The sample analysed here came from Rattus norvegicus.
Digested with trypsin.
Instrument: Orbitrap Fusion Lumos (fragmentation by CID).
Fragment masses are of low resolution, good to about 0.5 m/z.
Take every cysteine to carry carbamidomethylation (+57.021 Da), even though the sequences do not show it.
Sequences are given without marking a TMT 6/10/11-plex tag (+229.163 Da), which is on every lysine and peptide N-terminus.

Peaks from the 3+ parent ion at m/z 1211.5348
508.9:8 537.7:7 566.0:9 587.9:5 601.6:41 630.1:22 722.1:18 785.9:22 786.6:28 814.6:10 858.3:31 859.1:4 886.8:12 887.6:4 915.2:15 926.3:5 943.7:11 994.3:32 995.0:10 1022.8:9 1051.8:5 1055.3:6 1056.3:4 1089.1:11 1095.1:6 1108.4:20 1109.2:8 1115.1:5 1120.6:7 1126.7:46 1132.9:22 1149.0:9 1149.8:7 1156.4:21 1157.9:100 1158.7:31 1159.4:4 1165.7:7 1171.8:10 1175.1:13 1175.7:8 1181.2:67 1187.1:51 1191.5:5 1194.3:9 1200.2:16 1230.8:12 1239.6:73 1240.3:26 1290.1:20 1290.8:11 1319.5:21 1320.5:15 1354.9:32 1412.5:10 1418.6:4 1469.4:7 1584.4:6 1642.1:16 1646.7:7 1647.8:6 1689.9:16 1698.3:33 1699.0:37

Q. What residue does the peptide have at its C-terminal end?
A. Residue: glycine (G).

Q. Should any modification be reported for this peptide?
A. No, none.

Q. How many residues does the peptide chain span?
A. 35 amino acid residues.

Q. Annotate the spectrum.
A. y8 926.3, y9 1055.3, y10 1156.4, y11 1319.5, y12 1418.6, y15 1646.7, b7++ 508.9, b9++ 566.0, b10++ 601.6, b11++ 630.1, b13++ 722.1, b14++ 785.9, b15++ 814.6, b16++ 858.3, b17++ 886.8, b18++ 915.2, b19++ 943.7, b20++ 994.3, b21++ 1022.8, b23++ 1108.4, b24++ 1157.9, b25++ 1239.6, b26++ 1290.1, y9 M+1 1056.3, y11 M+1 1320.5, y15 M+1 1647.8

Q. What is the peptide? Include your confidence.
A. RFPSGNQGGAGPSQGSGGGTGGNVYTEDNDDDLYG
Chance of being right: 99%
Close rivals: -

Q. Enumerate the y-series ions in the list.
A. y8, y9, y10, y11, y12 and y15.

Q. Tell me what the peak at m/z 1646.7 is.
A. Peak at m/z 1646.7, assigned y15: the last 15 residues (GGNVYTEDNDDDLYG), charge 1+.

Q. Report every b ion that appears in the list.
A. b7, b9, b10, b11, b13, b14, b15, b16, b17, b18, b19, b20, b21, b23, b24, b25 and b26.

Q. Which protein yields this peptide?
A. Transitional endoplasmic reticulum ATPase (Vcp, P46462), residues 772 to 806.